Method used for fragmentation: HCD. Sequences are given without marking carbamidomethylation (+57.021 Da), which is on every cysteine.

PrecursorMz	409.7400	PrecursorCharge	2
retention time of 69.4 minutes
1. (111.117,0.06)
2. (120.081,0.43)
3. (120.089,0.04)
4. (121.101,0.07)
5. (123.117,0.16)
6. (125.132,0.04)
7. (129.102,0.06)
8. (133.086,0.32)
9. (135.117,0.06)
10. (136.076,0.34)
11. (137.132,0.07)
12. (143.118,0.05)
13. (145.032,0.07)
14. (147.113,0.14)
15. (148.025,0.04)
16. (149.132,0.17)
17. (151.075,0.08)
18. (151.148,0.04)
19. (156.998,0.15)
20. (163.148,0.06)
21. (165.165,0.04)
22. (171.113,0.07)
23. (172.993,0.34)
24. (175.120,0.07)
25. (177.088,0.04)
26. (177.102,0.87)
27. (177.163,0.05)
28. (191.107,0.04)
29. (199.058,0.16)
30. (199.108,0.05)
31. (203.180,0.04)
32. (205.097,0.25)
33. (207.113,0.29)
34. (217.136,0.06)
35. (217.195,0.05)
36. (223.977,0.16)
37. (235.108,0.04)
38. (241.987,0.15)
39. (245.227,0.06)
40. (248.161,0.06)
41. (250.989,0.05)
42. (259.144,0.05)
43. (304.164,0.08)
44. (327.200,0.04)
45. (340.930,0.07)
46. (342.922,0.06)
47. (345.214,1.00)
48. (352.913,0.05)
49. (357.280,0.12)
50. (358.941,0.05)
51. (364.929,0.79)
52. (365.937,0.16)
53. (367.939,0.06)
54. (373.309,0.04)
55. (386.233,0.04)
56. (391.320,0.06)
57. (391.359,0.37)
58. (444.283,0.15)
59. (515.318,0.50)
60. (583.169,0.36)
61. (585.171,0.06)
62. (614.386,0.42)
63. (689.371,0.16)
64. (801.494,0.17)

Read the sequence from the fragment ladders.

The precursor is at m/z 409.7400, its charge is 2+, and its neutral mass is 817.465 Da.

The y ladder begins at 19.018 (water plus a proton) and is read from the C-terminus:
y1 147.113: +128.095 = K
y2 248.161: +101.048 = T
y3 345.214: +97.053 = P
y4 444.283: +99.069 = V
y5 515.318: +71.035 = A
y6 614.386: +99.068 = V
MH+ - last y ion: 204.09 = a mass that would fit F + G

Series: b; read from: N-terminus; start: a proton (1.007):
b2 205.097: +204.090 = a mass that would fit F + G
b3 304.164: +99.067 = V

Sequence with mass gaps: <204.090>VAVPTK.

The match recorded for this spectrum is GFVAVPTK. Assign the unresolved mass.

The gap of 204.090 is GF, calculated 204.090.
The whole peptide comes to 817.470 Da, against 817.465 measured.

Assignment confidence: probable, 90%
Marked peaks: 120.081 [imm F], 129.102 [y_1-H2O], 147.113 [y_1], 177.102 [a_2], 205.097 [b_2], 248.161 [y_2], 304.164 [b_3], 327.200 [y_3-H2O], 345.214 [y_3], 444.283 [y_4], 515.318 [y_5], 614.386 [y_6]